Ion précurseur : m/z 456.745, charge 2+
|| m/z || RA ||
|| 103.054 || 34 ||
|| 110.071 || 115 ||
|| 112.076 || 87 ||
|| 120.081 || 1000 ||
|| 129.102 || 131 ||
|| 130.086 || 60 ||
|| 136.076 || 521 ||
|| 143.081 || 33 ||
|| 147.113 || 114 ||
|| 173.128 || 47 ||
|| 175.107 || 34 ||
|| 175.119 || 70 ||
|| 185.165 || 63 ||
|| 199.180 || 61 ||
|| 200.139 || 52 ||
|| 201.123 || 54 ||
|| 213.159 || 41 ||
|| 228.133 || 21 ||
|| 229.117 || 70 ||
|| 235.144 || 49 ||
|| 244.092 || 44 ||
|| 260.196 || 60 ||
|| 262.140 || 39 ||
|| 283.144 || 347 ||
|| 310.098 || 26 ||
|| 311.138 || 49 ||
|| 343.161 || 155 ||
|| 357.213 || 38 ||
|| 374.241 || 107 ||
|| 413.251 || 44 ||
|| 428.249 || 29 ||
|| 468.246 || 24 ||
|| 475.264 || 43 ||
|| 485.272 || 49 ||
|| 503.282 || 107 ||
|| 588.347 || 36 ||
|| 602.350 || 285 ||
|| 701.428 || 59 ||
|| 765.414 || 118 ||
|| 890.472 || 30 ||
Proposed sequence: FYVENLK [confident]
Modifications: none | Elemental formula: C44H65N9O12 | Bonds covered: 6 of 6 | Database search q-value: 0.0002 | Neutral mass: 911.475 Da | Residues the ladder does not order: none
Annotation: 147.113: y1, 260.196: y2, 374.241: y3, 503.282: y4, 602.350: y5, 765.414: y6, 311.138: b2, 129.102: y1-H2O, 130.086: y1-NH3, 357.213: y3-NH3, 485.272: y4-H2O, 283.144: a2, 200.139: int(NL-CO), 201.123: int(VE-CO), 228.133: int(NL), 229.117: int(VE), 244.092: int(EN), 343.161: int(VEN), 120.081: immonium F, 136.076: immonium Y

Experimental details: The analysed material came from Drosophila melanogaster. Proteins were proteolysed with trypsin. These are HCD spectra acquired on Q Exactive.